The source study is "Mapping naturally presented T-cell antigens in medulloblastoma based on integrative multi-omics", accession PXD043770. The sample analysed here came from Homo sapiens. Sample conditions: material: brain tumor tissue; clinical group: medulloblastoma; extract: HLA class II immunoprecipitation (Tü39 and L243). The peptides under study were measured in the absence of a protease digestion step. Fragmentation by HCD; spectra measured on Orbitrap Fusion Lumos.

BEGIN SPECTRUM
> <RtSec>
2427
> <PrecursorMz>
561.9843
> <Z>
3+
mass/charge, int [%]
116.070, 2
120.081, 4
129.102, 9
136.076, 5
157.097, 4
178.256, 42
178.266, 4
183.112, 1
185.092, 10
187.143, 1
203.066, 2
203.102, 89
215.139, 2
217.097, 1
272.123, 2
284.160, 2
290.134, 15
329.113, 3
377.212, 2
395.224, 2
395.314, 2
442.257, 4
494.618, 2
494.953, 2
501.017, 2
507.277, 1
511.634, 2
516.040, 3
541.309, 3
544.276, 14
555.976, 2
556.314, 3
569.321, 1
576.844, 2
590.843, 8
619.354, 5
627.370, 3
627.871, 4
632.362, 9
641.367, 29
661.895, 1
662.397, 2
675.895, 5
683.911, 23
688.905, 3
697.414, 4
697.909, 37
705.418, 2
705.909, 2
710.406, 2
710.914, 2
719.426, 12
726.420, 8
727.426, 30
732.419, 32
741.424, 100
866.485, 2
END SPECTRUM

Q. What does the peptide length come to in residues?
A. Residue count: 15.

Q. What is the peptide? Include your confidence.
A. TLQRRVEPTVTISPS 0.99

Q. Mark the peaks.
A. {"y2": 203.102, "y3": 290.134, "b2": 215.139, "b7²⁺": 442.257, "b9²⁺": 541.309, "b10²⁺": 590.843, "b11²⁺": 641.367, "b12²⁺": 697.909, "b13²⁺": 741.424, "y2-H2O": 185.092, "y3-H2O": 272.123, "b7-NH3": 866.485, "b11-H2O²⁺": 632.362, "b12-H2O²⁺": 688.905, "b13-H2O²⁺": 732.419, "a2": 187.143, "precursor-H2O³⁺": 555.976, "precursor-H2O³⁺ 13C": 556.314}

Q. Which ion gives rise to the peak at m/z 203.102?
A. The signal at m/z 203.102 corresponds to y2, namely the last 2 residues (PS), charge 1+.

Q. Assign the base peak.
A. m/z: 741.424 | Ion: b13²⁺ | Description: the first 13 residues (TLQRRVEPTVTIS), charge 2+

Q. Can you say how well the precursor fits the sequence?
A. -0.3 ppm, based on a calculated m/z of 561.9845.